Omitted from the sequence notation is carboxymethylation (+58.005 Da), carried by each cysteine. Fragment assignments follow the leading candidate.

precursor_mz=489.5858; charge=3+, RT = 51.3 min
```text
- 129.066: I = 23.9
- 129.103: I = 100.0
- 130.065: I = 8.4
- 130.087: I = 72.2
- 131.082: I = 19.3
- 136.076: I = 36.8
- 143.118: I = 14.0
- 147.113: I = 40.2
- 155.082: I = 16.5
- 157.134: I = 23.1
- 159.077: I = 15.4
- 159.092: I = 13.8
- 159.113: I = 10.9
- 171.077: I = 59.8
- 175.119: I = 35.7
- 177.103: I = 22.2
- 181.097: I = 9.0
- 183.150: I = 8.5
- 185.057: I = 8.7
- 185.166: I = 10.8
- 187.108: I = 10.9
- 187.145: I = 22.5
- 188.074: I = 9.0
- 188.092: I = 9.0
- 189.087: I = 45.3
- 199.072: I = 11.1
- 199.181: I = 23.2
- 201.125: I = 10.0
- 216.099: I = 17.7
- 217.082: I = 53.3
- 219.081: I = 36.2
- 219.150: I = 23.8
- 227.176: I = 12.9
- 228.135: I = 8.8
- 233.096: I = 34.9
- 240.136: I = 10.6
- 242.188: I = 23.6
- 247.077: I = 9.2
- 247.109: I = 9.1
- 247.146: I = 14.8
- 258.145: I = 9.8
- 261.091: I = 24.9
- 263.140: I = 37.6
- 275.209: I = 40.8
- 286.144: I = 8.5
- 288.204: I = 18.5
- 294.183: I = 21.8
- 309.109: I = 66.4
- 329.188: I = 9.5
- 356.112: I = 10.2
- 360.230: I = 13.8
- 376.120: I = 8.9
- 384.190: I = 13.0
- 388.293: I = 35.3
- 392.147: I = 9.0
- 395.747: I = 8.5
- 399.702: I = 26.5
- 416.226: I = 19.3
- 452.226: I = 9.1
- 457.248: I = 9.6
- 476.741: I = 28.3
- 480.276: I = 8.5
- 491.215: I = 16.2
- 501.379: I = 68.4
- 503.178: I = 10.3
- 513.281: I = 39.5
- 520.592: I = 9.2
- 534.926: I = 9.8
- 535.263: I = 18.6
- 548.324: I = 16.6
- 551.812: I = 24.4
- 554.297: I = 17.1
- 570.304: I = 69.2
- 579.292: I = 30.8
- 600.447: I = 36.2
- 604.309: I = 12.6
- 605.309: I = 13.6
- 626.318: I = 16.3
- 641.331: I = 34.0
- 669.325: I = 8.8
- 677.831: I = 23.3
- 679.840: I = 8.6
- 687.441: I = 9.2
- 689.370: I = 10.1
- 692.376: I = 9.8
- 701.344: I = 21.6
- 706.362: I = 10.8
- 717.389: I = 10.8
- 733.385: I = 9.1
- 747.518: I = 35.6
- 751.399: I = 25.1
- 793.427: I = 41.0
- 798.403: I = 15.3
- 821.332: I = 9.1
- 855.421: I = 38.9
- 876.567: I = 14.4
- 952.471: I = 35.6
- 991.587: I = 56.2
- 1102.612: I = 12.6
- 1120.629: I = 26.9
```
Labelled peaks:
  175.12 y1 +R
  416.23 y4 +SGP
  513.28 y5 +P
  570.30 y6 +G
  701.34 y7 +M
  798.40 y8 +P
  399.70 y8^2
  855.42 y9 +G
  952.47 y10 +P
  476.74 y10^2
  159.08 b2 +SA
  216.10 b3 +G
  329.19 b4 +I
  131.08 a2
Possible identities:
1) SAGISVPGPMGPSGPR (0.99)
PTMs: none | Chemical formula: C62H103N19O20S | Intensity explained: 17% | Bonds covered: 11 of 15 | Precursor neutral mass: 1465.736 Da | Residues the ladder does not order: S1-A2, S5-V6, S13-P15

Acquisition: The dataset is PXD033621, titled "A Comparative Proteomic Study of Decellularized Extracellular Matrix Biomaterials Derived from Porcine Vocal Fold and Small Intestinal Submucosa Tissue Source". Source species: Sus scrofa. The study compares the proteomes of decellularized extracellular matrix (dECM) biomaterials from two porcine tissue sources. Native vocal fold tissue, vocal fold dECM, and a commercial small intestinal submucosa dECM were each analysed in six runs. Sample conditions: material: vocal fold; treatment: decellularized. Digestion of the proteins employed trypsin. MS instrument: Orbitrap Fusion.